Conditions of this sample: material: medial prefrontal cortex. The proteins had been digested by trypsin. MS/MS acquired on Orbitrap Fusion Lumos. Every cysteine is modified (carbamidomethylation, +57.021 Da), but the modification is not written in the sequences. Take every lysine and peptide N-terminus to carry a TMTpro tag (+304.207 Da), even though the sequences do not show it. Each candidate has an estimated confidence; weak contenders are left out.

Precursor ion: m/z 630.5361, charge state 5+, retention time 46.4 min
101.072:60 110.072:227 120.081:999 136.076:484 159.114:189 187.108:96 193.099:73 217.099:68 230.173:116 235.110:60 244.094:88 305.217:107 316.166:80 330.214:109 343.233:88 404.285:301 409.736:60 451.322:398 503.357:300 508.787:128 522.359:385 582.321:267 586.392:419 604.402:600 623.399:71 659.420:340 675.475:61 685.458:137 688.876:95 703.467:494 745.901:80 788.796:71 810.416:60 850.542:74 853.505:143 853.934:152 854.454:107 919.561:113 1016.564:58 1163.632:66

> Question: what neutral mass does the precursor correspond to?
3147.644 Da, i.e. (m/z − 1.00728) × 5.

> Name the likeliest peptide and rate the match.
1) VVTVFSVADGYSENNVFYGHHAK [99%]

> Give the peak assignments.
120.081 -> F immonium | 604.402 -> b3 | 703.467 -> b4 | 136.076 -> Y immonium | 586.392 -> b3-H2O | 451.322 -> y1 | 522.359 -> y2 | 659.420 -> y3 | 404.285 -> b1 | 503.357 -> b2 | 582.321 -> y7++ | 110.072 -> H immonium | 159.114 -> int. SV-CO | 853.934 -> y12++ | 853.505 -> y5 | 685.458 -> b4-H2O | 508.787 -> y6++ | 919.561 -> b6-H2O | 330.214 -> y3++ | 305.217 -> cleaved tag | 187.108 -> int. SV | 688.876 -> y9++ | 244.094 -> int. EN | 745.901 -> y10++ | 850.542 -> b5 | 217.099 -> int. FS-H2O | 1163.632 -> y7 | 675.475 -> a4 | 235.110 -> int. FS | 810.416 -> y11++ | 1016.564 -> y6

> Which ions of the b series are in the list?
b1, b2, b3, b4 and b5.

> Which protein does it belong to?
WD repeat-containing protein 1 (Wdr1, O88342), residues 512 to 534.

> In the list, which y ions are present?
y1, y2, y3, y5, y6, y7, y9, y10, y11 and y12.